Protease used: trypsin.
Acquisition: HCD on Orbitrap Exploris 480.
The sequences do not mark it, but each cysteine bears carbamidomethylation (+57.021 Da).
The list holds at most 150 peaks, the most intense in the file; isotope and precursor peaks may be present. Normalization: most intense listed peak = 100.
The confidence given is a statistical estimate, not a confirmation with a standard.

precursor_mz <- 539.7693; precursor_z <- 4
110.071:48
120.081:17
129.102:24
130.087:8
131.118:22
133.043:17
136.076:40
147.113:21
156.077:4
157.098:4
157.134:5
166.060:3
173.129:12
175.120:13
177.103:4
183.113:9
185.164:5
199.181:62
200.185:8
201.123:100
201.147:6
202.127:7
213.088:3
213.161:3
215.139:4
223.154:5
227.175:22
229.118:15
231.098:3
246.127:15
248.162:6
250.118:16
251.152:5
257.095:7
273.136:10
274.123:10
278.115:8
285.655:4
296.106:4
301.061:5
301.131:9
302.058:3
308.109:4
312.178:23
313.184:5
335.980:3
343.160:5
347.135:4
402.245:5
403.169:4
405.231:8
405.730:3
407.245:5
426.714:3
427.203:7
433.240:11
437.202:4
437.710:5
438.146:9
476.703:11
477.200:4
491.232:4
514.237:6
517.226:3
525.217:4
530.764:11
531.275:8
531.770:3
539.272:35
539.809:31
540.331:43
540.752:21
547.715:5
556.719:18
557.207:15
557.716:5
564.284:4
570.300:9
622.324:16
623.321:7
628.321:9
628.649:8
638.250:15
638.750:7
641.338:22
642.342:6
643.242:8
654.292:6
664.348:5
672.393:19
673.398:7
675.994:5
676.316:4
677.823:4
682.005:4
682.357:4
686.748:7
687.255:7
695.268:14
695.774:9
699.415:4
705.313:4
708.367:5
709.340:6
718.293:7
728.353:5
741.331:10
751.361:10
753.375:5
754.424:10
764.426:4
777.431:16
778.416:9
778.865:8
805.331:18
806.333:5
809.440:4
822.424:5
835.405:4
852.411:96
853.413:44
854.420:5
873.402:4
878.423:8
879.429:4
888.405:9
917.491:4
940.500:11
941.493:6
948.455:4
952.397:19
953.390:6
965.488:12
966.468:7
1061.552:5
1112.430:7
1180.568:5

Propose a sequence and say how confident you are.
LCLTLHNNEGSYLAHTQGK
Certainty: almost certain, 99%

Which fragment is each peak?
[(147.113, "y1"), (433.240, "y4"), (570.300, "y5"), (285.655, "y5++"), (641.338, "y6"), (754.424, "y7"), (917.491, "y8"), (1061.552, "y10"), (531.275, "y10++"), (628.321, "y17+++"), (274.123, "b2"), (129.102, "y1-H2O"), (130.087, "y1-NH3"), (246.127, "a2"), (110.071, "imm. H"), (133.043, "imm. C(cam)"), (136.076, "imm. Y"), (642.342, "y6 13C")]
Likely interfering peptide: HYLFDVQR (2+), giving y1 175.120, b2 301.131, y3 402.245, y5 664.348, b5 676.316, y6 777.431